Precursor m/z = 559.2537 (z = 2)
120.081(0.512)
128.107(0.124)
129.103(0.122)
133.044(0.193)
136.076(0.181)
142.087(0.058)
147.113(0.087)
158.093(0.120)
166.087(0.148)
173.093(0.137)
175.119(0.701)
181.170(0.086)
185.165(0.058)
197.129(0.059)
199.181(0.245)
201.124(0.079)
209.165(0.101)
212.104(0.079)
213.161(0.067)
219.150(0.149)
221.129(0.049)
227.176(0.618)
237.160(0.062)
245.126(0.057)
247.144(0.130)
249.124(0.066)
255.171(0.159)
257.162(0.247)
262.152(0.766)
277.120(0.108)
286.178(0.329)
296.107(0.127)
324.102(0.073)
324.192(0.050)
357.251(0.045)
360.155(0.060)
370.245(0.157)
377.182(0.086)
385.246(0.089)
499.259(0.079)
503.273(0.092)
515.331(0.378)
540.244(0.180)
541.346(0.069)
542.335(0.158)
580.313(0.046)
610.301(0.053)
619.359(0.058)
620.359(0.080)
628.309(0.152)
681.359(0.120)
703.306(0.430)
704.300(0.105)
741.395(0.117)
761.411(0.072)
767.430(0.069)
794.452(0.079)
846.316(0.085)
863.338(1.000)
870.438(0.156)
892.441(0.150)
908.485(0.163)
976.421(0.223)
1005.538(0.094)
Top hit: [Acetyl]-VLC[Carbamidomethyl]YYDSR - good
PTMs: acetylation on the N-terminus and carbamidomethylation on C3
Elemental formula: C49H72N12O16S
Calculated mass: 1116.4910 Da
Precursor mass error: +1.7 ppm
Bonds covered: 7 of 7
Precursor neutral mass: 1116.493 Da
Residues whose order the peaks leave open: none
Peak annotations: 133.044 [imm. C(cam)]; 136.076 [imm. Y]; 142.087 [b1]; 158.093 [y1-17]; 175.119 [y1]; 227.176 [a2]; 237.160 [b2-18]; 245.126 [y2-17]; 255.171 [b2]; 262.152 [y2]; 296.107 [int(C[Carbamidomethyl]Y-28)]; 324.102 [int(C[Carbamidomethyl]Y)]; 360.155 [y3-17]; 377.182 [y3]; 540.244 [y4]; 703.306 [y5]; 846.316 [y6-17]; 863.338 [y6]; 976.421 [y7]

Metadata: Sample origin: Bombyx mori. Sample details: material: whole animal; time: pupa, day 3 post-pupation; stage: pupa. Protein digestion was performed with trypsin. Instrument and fragmentation method: Orbitrap Exploris 480, HCD.